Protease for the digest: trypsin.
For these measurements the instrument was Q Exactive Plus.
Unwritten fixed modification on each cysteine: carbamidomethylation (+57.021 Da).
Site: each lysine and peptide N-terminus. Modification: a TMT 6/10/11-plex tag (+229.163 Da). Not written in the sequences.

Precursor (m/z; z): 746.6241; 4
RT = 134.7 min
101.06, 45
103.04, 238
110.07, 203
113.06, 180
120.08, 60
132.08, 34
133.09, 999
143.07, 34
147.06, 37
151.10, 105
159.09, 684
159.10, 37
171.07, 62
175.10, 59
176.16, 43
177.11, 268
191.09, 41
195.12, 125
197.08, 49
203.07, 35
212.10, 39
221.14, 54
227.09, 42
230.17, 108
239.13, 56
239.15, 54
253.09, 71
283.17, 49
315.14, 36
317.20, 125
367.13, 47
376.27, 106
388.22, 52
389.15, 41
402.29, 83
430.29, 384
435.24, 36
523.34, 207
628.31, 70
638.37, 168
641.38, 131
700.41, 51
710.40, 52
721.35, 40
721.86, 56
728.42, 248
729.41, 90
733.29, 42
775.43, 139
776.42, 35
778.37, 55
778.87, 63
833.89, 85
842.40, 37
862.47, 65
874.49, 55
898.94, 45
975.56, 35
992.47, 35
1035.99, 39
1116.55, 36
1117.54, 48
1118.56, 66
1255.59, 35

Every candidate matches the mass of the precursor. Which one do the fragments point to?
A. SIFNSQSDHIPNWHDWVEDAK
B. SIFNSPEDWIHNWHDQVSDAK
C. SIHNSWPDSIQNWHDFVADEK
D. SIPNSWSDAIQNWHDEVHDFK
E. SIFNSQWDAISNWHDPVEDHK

D, namely SIPNSWSDAIQNWHDEVHDFK. The b and y ions that match come to 3 for A, 3 for B, 3 for C, 17 for D and 3 for E.

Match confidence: secure, 99%
Labelled peaks: 376.27 y1 +K, 523.34 y2 +F, 638.37 y3 +D, 775.43 y4 +H, 388.22 y4^2, 874.49 y5 +V, 1118.56 y7 +DE, 628.31 y8^2 +H, 721.35 y9^2 +W, 778.37 y10^2 +N, 842.40 y11^2 +Q, 898.94 y12^2 +I, 317.20 b1 +S, 430.29 b2 +I, 641.38 b4 +PN, 728.42 b5 +S, 1116.55 b8 +WSD, 833.89 y11-NH3^2, 710.40 b5-H2O, 402.29 a2, 700.41 a5, 203.07 internal SD, 212.10 internal PN, 253.09 internal HD, 110.07 immonium H, 120.08 immonium F, 159.09 immonium W, 230.17 whole tag, 721.86 y9^2+i, 778.87 y10^2+i, 1117.54 b8+i